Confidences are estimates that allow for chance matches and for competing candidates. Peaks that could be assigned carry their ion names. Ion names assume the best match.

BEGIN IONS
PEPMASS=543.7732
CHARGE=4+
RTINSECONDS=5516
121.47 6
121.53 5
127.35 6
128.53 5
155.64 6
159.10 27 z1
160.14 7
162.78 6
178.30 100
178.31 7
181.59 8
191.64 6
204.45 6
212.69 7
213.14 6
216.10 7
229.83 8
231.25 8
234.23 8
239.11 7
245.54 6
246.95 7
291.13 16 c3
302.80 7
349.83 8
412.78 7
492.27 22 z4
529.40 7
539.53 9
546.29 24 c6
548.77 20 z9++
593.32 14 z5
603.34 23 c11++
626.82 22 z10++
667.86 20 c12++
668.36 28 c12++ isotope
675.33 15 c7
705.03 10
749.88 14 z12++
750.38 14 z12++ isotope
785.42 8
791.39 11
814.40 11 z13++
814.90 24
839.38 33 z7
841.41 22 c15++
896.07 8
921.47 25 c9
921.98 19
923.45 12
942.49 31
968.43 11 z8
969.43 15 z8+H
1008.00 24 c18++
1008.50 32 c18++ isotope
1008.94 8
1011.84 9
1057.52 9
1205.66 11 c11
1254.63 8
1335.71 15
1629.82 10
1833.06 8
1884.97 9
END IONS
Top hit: DGTGVVEFVRKEDMTYAVR - confident, 99%
Molecular formula: C94H150N26O31S
Error: -2.0 ppm
Bond coverage: 10 of 18
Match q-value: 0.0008
Source protein: Serine/arginine-rich splicing factor 1 (SRSF1, Q07955)
Measured neutral mass: 2171.064 Da

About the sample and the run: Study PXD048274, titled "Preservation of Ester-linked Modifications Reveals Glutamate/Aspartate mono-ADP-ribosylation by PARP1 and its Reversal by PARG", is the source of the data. The analysed material came from Homo sapiens. The sample: strain: U2OS; material: cells; genotype: HPF1 knockout; treatment: hydrogen peroxide; dose: 2 mM; time: 10 min; extract: nuclear soluble fraction, mono-ADP-ribose peptide enrichment. Proteins were cut into peptides with trypsin. Instrument = Orbitrap Fusion Lumos; fragmentation = ETD.